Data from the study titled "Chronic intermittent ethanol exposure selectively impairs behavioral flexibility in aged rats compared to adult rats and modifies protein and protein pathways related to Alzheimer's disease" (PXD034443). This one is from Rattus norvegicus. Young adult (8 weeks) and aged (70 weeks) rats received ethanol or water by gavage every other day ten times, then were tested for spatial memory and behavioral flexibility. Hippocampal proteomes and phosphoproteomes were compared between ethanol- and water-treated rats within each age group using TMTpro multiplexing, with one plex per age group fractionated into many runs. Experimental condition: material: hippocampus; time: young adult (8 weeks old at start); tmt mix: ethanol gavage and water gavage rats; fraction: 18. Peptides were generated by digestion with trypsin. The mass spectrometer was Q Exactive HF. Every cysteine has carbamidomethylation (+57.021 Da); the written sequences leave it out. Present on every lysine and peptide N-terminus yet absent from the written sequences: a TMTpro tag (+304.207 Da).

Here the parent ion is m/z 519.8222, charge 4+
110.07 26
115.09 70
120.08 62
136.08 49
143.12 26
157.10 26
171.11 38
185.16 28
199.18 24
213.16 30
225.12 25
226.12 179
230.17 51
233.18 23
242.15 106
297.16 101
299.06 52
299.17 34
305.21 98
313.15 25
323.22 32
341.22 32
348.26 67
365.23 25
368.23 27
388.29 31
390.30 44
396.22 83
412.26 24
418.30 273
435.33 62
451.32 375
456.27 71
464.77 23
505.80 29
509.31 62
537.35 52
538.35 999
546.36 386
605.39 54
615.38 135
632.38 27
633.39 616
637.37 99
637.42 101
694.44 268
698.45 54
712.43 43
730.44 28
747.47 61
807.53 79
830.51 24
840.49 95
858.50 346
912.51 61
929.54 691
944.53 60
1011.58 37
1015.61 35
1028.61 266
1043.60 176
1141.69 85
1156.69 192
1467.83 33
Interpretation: LQSPQAVLQLGVSK
Conf.: 99%
Other possibilities: none
Modifications: only the fixed ones | Chemical formula: C81[13C]14H164N20[15N]4O26 | Mass error: -0.1 ppm | Species: Rattus norvegicus | Residues whose order the peaks leave open: none
Fragment ions:
- 451.32: y1
- 538.35: y2
- 637.42: y3
- 694.44: y4
- 807.53: y5
- 418.30: b1
- 546.36: b2
- 633.39: b3
- 730.44: b4
- 858.50: b5
- 929.54: b6
- 1028.61: b7
- 1141.69: b8
- 615.38: b3-H2O
- 712.43: b4-H2O
- 840.49: b5-H2O
- 912.51: b6-NH3
- 1011.58: b7-NH3
- 390.30: a1
- 605.39: a3
- 830.51: a5
- 143.12: internal AV-CO
- 157.10: internal GV
- 171.11: internal AV
- 185.16: internal VL-CO
- 213.16: internal VL
- 226.12: internal PQ
- 242.15: internal LQ
- 297.16: internal PQA
- 299.17: internal QAV
- 313.15: internal QSP
- 341.22: internal VLQ
- 396.22: internal PQAV
- 412.26: internal QAVL
- 509.31: internal PQAVL
- 637.37: internal PQAVLQ
- 305.21: whole tag